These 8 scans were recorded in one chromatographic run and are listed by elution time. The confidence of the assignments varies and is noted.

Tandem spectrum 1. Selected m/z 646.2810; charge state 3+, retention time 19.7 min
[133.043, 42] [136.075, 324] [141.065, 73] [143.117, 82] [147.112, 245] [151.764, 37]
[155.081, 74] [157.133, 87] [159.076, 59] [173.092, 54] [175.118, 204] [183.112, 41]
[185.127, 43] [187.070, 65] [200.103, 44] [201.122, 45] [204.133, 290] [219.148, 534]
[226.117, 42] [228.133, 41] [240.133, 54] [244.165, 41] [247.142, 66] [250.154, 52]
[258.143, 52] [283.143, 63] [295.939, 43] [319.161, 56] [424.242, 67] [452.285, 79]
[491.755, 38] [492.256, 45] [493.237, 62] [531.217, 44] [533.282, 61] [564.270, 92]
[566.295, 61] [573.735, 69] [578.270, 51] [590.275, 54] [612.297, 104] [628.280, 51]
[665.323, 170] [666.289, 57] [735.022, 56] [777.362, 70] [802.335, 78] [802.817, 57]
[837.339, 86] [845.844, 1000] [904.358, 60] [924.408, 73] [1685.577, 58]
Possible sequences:
1) FVSSNAAAAGDGSDTASSSGR, carrying a sodium ion in place of a proton (+21.982 Da) at an undetermined site: possible
Precursor neutral mass: 1935.821 Da
What each peak is:
  141.065 int(AS-H2O)
  155.081 int(TA-H2O)
  159.076 int(AS)
  173.092 int(TA)
  175.118 y1
  200.103 int(AAG)
  219.148 a2
  247.142 b2
  493.237 y5
  531.217 y11++
  564.270 y6
  665.323 y7
  802.335 y8
  837.339 y19-NH3++
  845.844 y19++

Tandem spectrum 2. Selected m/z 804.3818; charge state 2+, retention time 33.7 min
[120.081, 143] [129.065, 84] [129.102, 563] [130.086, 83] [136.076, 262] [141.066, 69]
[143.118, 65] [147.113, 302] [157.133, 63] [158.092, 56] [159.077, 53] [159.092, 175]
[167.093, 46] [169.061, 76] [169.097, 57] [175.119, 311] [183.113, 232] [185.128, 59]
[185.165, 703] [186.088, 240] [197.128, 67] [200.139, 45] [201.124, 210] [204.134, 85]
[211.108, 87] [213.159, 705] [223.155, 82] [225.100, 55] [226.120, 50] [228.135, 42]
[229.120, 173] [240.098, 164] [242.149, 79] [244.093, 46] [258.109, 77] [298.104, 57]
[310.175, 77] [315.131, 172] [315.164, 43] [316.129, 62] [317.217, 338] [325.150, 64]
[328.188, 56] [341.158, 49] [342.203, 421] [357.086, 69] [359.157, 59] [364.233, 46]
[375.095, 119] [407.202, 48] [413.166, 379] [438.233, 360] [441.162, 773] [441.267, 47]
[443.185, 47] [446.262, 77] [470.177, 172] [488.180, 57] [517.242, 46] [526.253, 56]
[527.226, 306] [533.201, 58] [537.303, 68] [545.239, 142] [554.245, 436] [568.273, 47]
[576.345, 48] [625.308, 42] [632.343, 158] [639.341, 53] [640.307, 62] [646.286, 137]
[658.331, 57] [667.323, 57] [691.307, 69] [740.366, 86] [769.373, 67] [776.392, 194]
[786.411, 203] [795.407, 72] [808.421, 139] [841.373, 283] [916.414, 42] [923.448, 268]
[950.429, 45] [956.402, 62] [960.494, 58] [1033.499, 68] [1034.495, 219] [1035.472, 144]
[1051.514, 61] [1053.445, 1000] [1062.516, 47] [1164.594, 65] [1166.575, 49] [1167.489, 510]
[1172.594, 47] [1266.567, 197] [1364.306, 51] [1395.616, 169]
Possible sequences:
1) LVEVNPDSE[Carbamidomethyl]EYTR: likely
Precursor neutral mass: 1606.749 Da
What each peak is:
  136.076 imm(Y)
  158.092 y1-NH3
  175.119 y1
  185.165 a2
  213.159 b2
  310.175 int(VEV-H2O)
  328.188 int(VEV)
  342.203 b3
  441.267 b4
  527.226 y8++
  537.303 b5-H2O
  568.273 y4
  841.373 y6
  956.402 y7
  1053.445 y8
  1167.489 y9
  1266.567 y10
  1395.616 y11

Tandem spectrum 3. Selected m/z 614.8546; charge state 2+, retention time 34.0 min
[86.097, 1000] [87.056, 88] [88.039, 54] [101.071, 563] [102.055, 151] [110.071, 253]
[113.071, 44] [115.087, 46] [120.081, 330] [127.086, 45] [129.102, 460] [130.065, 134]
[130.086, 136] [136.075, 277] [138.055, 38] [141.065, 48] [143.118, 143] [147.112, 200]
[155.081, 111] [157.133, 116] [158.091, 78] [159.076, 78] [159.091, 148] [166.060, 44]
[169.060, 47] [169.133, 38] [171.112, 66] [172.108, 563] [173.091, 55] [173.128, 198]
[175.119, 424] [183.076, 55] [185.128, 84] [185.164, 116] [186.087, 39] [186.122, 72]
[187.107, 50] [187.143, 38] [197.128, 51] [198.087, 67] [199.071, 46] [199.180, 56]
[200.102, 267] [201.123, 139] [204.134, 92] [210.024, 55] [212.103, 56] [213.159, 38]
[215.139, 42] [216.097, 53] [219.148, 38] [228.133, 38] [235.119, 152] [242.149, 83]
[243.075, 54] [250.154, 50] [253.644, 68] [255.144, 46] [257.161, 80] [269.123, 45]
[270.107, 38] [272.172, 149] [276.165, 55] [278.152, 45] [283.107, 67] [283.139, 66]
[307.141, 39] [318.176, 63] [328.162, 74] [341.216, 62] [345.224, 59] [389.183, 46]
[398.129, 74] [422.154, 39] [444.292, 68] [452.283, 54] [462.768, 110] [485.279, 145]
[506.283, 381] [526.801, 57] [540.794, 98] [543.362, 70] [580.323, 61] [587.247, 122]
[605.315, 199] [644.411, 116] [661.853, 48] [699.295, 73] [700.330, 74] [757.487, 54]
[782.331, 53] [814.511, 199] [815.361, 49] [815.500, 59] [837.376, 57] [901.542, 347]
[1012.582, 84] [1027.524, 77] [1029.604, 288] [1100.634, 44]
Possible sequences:
1) [Carbamidomethyl]-AAQSGLTVVAVR: probable
Modified residues: carbamidomethylation on the N-terminus
Backbone bonds with an ion: 10 of 11
Protein match: Proteasome alpha 1 subunit (PHATRDRAFT_53939, B7FRJ8)
Position in protein: 29-40
Precursor neutral mass: 1227.695 Da
Order not shown by the fragments: A10-V11
What each peak is:
  86.097 imm(L/I)
  101.071 a1
  158.091 y1-NH3
  172.108 a2
  175.119 y1
  200.102 b2
  257.161 y2-NH3
  328.162 b3
  345.224 y3
  444.292 y4
  543.362 y5
  644.411 y6
  757.487 y7
  814.511 y8
  901.542 y9
  1012.582 y10-NH3
  1029.604 y10
  1100.634 y11

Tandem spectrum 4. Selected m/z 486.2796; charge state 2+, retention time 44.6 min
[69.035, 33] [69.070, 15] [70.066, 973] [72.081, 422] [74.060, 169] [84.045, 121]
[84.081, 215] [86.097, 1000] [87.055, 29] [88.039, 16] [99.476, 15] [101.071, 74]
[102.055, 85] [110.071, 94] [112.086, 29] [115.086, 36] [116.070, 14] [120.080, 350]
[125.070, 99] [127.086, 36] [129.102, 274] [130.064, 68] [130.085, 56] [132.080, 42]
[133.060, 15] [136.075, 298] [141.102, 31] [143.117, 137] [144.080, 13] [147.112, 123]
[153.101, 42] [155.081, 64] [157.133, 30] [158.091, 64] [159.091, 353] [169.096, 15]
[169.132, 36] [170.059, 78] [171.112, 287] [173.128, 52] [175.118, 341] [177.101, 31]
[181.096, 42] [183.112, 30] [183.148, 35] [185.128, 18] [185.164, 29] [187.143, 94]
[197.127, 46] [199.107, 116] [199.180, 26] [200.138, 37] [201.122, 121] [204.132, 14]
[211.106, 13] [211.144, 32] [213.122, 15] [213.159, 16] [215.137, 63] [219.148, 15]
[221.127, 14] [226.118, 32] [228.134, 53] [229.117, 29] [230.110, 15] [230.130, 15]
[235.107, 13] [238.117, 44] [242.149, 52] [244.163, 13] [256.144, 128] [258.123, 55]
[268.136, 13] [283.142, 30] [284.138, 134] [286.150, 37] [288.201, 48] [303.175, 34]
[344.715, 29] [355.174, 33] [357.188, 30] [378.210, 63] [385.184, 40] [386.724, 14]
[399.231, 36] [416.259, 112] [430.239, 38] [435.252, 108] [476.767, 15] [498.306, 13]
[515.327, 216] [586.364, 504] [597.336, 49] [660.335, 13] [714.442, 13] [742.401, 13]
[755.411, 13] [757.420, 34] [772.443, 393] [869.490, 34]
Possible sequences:
1) TPWAVLQR picked at isotope +1: confident
Modified residues: none
Backbone bonds with an ion: 7 of 7
Protein match: Large ribosomal subunit protein bL25 L25 domain-containing protein (PTTT1_LOCUS27224, A0A8J9TEF3)
Position in protein: 105-112
Precursor neutral mass: 970.545 Da (M+1 peak)
Order not shown by the fragments: none
What each peak is:
  70.066 imm(P)
  72.081 imm(V)
  74.060 a1
  84.045 imm(Q-NH3)
  86.097 imm(L/I)
  101.071 imm(Q)
  112.086 imm(R-NH3)
  158.091 y1-NH3
  159.091 imm(W)
  171.112 a2
  175.118 y1
  181.096 b2-H2O
  185.164 int(VL-CO)
  199.107 b2
  213.159 int(VL)
  230.130 int(WA-CO)
  242.149 int(LQ)
  256.144 int(PW-CO)
  258.123 int(WA)
  284.138 int(PW)
  286.150 y2-NH3
  303.175 y2
  355.174 int(PWA)
  357.188 a3
  378.210 y6-NH3++
  385.184 b3
  386.724 y6++
  399.231 y3-NH3
  416.259 y3
  435.252 y7++
  476.767 precursor-H2O++
  498.306 y4-NH3
  515.327 y4
  586.364 y5
  755.411 y6-NH3
  772.443 y6
  869.490 y7

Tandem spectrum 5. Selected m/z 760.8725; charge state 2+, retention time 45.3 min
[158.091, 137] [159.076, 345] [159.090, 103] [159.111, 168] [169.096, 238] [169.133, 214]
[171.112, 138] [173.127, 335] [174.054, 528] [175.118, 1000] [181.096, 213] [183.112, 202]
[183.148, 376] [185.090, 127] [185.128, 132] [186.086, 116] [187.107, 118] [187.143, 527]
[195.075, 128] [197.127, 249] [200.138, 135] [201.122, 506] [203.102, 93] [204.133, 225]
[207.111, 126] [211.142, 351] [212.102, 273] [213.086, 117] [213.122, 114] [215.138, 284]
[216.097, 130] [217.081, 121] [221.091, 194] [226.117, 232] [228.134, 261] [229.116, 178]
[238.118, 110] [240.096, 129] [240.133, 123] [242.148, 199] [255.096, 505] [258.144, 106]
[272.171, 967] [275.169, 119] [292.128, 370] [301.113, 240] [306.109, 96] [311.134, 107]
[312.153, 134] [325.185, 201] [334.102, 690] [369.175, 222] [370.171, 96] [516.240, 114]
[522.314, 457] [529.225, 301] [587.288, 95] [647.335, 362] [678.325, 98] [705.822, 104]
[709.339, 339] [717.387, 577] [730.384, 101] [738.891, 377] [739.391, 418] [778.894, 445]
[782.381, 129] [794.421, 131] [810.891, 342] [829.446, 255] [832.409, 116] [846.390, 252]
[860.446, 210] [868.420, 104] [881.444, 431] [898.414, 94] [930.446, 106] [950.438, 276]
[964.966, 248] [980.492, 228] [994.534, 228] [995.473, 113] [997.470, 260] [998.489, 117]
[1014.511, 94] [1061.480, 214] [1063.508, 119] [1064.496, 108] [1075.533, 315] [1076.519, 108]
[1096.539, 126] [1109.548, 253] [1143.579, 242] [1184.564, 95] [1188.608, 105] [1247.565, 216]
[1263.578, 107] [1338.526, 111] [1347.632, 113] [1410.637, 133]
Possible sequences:
1) SLEQLC[Carbamidomethyl]SISDNVR: unlikely
2) [Carbamidomethyl]-TSSVEVQMSSPGVR: unlikely
Another sequence also explains some of the peaks.
Precursor neutral mass: 1519.730 Da
What each peak is, taking the likeliest candidate:
  158.091 y1-NH3
  173.127 a2
  175.118 y1
  183.112 b2-H2O
  201.122 b2
  312.153 b3-H2O
  587.288 y10-H2O++
  950.438 y8
  1063.508 y9
  1247.565 b11

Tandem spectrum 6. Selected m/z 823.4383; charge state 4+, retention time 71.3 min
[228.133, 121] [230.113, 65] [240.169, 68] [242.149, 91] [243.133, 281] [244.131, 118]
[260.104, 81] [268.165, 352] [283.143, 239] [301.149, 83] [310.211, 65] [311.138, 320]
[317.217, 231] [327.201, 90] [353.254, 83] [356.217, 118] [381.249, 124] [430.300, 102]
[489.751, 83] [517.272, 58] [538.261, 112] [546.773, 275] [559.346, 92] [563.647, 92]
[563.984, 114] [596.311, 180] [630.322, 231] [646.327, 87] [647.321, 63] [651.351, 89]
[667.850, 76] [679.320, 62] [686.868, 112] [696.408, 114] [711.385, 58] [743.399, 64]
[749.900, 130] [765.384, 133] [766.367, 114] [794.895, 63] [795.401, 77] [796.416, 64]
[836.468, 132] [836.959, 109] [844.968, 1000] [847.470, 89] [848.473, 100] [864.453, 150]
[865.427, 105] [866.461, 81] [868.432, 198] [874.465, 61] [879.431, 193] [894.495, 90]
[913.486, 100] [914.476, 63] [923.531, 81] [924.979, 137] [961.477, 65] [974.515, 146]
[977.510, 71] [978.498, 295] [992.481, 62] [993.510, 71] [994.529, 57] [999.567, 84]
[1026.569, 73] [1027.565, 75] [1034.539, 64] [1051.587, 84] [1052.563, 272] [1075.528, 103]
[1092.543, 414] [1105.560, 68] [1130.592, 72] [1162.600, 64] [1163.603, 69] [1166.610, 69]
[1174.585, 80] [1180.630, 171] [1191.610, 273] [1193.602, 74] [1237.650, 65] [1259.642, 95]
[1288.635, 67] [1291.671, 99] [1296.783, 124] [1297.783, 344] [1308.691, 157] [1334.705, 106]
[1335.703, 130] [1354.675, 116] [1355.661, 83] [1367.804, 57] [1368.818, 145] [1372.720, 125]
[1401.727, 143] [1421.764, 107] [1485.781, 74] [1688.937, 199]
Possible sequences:
1) NVLSVHDVNNVYFVPGLLQEQNLHEILGK picked at isotope +2: confident
Modified residues: none
Backbone bonds with an ion: 18 of 28
Protein match: CTP synthase (glutamine hydrolyzing) (PTTT1_LOCUS34962, A0A8J9S9G7)
Position in protein: 238-266
Precursor neutral mass: 3289.724 Da (M+2 peak)
Order not shown by the fragments: N1-L3, S4-D7, P15-L17, N22-L23, L27-K29
What each peak is:
  228.133 int(NL)
  242.149 int(LQ)
  243.133 int(EI)
  268.165 int(PGL)
  283.143 int(YF-CO)
  311.138 int(YF)
  317.217 y3
  327.201 b3
  356.217 int(EIL)
  381.249 int(PGLL)
  430.300 y4
  489.751 b9++
  538.261 b10-NH3++
  546.773 b10++
  559.346 y5
  563.647 y15+++
  563.984 y15+++ 13C
  596.311 b11++
  646.327 y11-NH3++
  696.408 y6
  711.385 y12++
  765.384 b7
  836.468 y15-NH3++
  844.968 y15++
  864.453 b8
  894.495 y16++
  923.531 y8
  961.477 b9-NH3
  978.498 b9
  1051.587 y9
  1075.528 b10-NH3
  1092.543 b10
  1162.600 y10-H2O
  1163.603 y10-NH3
  1174.585 b11-NH3
  1180.630 y10
  1191.610 b11
  1291.671 y11-NH3
  1308.691 y11
  1354.675 b12
  1421.764 y12
  1688.937 y15

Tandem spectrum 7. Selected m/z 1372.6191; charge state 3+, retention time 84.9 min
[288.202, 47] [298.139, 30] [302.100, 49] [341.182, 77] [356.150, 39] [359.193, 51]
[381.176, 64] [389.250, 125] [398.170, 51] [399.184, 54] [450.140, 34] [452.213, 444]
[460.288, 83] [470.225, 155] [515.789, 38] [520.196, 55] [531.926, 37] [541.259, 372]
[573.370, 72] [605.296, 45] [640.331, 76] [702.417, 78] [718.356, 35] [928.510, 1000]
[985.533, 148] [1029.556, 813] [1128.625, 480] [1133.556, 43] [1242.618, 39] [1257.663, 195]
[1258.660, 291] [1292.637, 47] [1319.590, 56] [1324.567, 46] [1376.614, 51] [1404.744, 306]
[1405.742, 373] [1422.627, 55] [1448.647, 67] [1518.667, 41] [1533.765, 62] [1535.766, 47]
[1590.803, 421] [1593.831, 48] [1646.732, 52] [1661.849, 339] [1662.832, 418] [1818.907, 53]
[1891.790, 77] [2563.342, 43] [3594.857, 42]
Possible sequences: unassigned
Precursor neutral mass: 4114.835 Da

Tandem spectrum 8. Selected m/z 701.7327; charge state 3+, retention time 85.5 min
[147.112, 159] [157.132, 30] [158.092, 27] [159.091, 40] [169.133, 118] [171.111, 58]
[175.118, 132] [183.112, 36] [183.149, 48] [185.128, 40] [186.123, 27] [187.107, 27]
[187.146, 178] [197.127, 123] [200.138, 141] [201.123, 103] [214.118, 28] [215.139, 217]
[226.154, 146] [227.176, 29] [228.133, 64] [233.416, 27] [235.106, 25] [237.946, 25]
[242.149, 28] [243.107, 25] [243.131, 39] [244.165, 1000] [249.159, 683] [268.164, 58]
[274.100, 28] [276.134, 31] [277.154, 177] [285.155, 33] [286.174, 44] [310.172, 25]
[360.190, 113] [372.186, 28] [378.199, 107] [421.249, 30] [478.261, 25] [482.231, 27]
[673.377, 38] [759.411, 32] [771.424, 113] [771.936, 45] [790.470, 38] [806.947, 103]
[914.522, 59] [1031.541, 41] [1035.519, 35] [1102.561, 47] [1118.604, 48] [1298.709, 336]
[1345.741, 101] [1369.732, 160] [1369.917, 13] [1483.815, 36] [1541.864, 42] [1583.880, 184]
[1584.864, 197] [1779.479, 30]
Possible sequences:
1) YITLAPVAGVVGLGLNLADPK and a sodium ion in place of a proton (+21.982 Da), position not fixed by the fragments: possible
Precursor neutral mass: 2102.176 Da
What each peak is:
  147.112 y1
  157.132 int(LA-CO)
  169.133 int(PV-CO)
  171.111 int(VA)
  185.128 int(LA)
  197.127 int(PV)
  200.138 int(LN-CO)
  215.139 int(IT)
  226.154 y2-H2O
  228.133 int(LN)
  244.165 y2
  249.159 a2
  268.164 int(APV)
  277.154 b2
  285.155 int(GLN)
  286.174 int(TLA)
  360.190 b3-H2O
  378.199 b3
  673.377 y14++
  771.424 y16++
  806.947 y17++
  1118.604 y11
  1345.741 y14
  1541.864 y16

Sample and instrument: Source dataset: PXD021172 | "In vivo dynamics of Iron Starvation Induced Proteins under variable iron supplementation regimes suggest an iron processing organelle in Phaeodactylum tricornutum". The sample comes from Phaeodactylum tricornutum. Conditions of this sample: material: cells. The proteins had been digested by trypsin. What were the spectra measured on? Q Exactive Plus.